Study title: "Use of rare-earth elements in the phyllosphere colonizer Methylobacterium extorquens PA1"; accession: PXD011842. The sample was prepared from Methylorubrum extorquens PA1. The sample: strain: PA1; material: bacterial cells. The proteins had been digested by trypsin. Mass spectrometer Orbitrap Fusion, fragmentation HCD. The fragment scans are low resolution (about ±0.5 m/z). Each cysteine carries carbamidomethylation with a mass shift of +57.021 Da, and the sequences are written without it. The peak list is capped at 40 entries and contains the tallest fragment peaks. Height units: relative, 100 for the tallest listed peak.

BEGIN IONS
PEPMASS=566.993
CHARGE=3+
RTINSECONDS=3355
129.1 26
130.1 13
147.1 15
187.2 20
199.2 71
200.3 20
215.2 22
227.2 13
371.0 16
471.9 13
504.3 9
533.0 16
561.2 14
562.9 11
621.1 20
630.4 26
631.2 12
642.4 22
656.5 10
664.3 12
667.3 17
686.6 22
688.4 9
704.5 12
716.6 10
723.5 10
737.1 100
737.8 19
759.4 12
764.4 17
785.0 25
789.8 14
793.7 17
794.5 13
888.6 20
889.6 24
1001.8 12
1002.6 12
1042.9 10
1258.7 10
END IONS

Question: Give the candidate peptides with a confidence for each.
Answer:
* ILTLEQIEANKEGIK | high

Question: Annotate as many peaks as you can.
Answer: y13++ (737.1), a2+ (199.2), y1-H2O+ (129.1), y12++ (686.6), y8+ (888.6), y14++ (793.7), y1+ (147.1), parent-H2O+++ (561.2), b2+ (227.2), y9+ (1001.8), y7+ (759.4), y11+ (1258.7), y6+ (688.4)